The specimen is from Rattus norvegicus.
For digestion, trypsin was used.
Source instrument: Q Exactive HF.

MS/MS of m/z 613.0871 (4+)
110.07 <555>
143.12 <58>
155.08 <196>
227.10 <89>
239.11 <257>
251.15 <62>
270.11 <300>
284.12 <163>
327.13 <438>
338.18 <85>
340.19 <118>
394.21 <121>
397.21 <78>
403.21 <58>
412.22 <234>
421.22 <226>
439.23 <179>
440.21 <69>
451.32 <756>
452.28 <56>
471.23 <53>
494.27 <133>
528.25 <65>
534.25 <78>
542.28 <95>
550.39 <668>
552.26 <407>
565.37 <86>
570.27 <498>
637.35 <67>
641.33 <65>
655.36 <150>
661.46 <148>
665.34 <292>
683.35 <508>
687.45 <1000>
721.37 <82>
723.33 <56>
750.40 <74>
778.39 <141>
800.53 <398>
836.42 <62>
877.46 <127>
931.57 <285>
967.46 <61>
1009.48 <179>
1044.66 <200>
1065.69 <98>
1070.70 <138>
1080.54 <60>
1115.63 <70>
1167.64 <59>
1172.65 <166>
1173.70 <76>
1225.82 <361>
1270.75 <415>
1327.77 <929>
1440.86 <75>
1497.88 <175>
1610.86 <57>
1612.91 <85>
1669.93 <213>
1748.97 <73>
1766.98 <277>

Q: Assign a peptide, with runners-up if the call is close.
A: HTVTMIPGDGIGPELMLHVK(+304.21)
Confidence: 99%

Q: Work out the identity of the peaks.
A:
m/z 451.32: y1
m/z 550.39: y2
m/z 687.45: y3
m/z 800.53: y4
m/z 931.57: y5
m/z 1044.66: y6
m/z 1173.70: y7
m/z 1270.75: y8
m/z 1327.77: y9
m/z 1440.86: y10
m/z 1497.88: y11
m/z 1612.91: y12
m/z 1669.93: y13
m/z 1766.98: y14
m/z 239.11: b2
m/z 338.18: b3
m/z 439.23: b4
m/z 570.27: b5
m/z 683.35: b6
m/z 1009.48: b10
m/z 1748.97: y14-H2O
m/z 421.22: b4-H2O
m/z 552.26: b5-H2O
m/z 665.34: b6-H2O
m/z 542.28: a5
m/z 655.36: a6
m/z 155.08: int PG
m/z 227.10: int PE
m/z 251.15: int LH
m/z 270.11: int PGD
m/z 284.12: int GPE
m/z 327.13: int PGDG
m/z 340.19: int PEL
m/z 397.21: int IGPE
m/z 440.21: int PGDGI
m/z 471.23: int PELM
m/z 721.37: int PELMLH
m/z 110.07: imm H

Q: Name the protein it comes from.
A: Isocitrate dehydrogenase [NAD] subunit gamma 1, mitochondrial (Idh3g, P41565), residues 55 to 74.

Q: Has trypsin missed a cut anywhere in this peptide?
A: Missed sites: 0.

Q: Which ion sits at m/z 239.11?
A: The peak at m/z 239.11 is the ion b2, which here means the first 2 residues (HT), charge 1+.

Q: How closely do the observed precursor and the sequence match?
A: Calculated m/z: 613.0871; error: 0.0 ppm.